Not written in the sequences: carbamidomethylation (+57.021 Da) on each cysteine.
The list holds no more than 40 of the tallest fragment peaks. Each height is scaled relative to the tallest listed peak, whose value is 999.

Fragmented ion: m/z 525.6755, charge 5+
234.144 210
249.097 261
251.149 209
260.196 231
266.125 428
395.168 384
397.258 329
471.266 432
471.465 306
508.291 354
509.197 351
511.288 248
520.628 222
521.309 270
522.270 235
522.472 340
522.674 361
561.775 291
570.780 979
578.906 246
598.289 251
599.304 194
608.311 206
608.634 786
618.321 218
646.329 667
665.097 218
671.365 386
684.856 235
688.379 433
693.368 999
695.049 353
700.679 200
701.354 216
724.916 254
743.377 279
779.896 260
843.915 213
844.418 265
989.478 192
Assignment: HQEFAGRLNSVNNRAELYQHLK
P(correct): 99%
Molecular formula: C114H178N38O34; Monoisotopic mass: 2623.3368 Da; Error: +1.7 ppm; Backbone bonds with an ion: 11 of 21; Protein's organism: Homo sapiens; Measured neutral mass: 2623.341 Da; Residues whose order the peaks leave open: H1-Q2, G6-S10, N12-E16, L21-K22
Ions assigned:
693.368	y11++
570.780	b10++
608.634	b16+++
646.329	b17+++
688.379	y5
471.266	internal RLNS
266.125	b2
671.365	y17+++
395.168	b3
522.674	parent-NH3^5 13C2
508.291	y4-NH3
695.049	y18+++
522.472	parent-NH3^5 13C
397.258	y3
561.775	b10-H2O++
743.377	b19+++
249.097	b2-NH3
684.856	y11-NH3++
522.270	parent-NH3^5
260.196	y2
251.149	internal HL
700.679	b18+++

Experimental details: Source organism: Homo sapiens. Peptides were generated by digestion with trypsin. The spectra were recorded with HCD fragmentation.